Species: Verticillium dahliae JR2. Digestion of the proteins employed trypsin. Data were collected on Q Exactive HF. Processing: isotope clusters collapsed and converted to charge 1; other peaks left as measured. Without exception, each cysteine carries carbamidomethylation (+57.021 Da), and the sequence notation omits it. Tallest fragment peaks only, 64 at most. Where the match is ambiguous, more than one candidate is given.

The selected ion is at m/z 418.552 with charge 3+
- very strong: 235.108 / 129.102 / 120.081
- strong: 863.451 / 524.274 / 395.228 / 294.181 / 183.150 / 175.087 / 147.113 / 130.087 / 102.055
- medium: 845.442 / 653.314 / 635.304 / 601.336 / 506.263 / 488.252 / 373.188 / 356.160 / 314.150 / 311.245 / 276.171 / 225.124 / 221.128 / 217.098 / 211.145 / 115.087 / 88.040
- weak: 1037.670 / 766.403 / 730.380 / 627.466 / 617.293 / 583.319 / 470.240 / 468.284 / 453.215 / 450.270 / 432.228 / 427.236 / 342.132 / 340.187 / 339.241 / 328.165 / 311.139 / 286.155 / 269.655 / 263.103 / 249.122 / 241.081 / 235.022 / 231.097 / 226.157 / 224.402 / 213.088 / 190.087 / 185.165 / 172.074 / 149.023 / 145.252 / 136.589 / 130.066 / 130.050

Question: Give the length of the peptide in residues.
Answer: 10 amino acid residues.

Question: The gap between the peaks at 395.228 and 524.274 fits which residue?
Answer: Gap 129.046: glutamate (E), residue mass 129.043.

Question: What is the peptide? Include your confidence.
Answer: DFKPLEETFK - 0.99

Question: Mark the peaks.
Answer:
a1+	88.04
immonium E	102.06
immonium F	120.08
y1-H2O+	129.10
y1-NH3+	130.09
y1+	147.11
internal-PL-CO	183.15
internal-PL	211.15
internal-ET-H2O	213.09
internal-TF-CO	221.13
internal-KP	226.16
internal-ET	231.10
a2+	235.11
internal-TF	249.12
b2+	263.10
y2-H2O+	276.17
y2+	294.18
internal-KPL	339.24
internal-PLE	340.19
b3-H2O+	373.19
y3+	395.23
y7++	432.23
internal-KPLE	468.28
b4-H2O+	470.24
b4+	488.25
y4-H2O+	506.26
y4+	524.27
b5-H2O+	583.32
b5+	601.34
y5-H2O+	635.30
y5+	653.31
b6+	730.38
y6+	766.40
y7-H2O+	845.44
y7+	863.45

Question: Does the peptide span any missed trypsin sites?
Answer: The peptide contains none.

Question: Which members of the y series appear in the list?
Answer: y1, y2, y3, y4, y5, y6 and y7.